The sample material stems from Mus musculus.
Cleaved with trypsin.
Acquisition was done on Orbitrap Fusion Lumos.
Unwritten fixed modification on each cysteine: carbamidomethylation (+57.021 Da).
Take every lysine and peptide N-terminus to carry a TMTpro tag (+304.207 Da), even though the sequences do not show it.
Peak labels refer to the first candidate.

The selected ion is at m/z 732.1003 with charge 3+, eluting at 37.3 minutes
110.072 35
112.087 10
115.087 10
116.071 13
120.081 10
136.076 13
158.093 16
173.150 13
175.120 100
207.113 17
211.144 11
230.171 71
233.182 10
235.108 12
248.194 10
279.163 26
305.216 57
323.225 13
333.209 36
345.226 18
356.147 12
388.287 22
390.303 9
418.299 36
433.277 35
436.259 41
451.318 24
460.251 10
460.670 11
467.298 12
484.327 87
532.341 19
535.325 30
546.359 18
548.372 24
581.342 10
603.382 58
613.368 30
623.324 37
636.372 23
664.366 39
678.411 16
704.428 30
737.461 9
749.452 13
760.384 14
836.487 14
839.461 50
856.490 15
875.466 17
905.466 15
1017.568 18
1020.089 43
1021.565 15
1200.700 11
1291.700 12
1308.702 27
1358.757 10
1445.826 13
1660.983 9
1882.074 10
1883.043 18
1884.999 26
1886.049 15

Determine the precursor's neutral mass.
2193.279 Da; that is (m/z − 1.00728) times 3.

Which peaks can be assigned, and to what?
{"y1+ +R": 175.120, "y4+ +PLV": 484.327, "y5+ +E": 613.368, "y7+ +PE": 839.461, "y10+ +SSK": 1445.826, "b1+ +M": 436.259, "b2+ +V": 535.325, "b3+ +T": 636.372, "b4+ +L": 749.452, "b5+ +S": 836.487, "b7++ +SK": 678.411, "y1-NH3+": 158.093, "y4-NH3+": 467.298, "int. PEE": 356.147, "int. SSKP": 704.428, "R-NH3 immonium": 112.087, "cleaved tag": 305.216}

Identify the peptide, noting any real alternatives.
MVTLSSKPEEPLVR (prob. 99%)

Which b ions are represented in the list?
b1, b2, b3, b4, b5 and b7.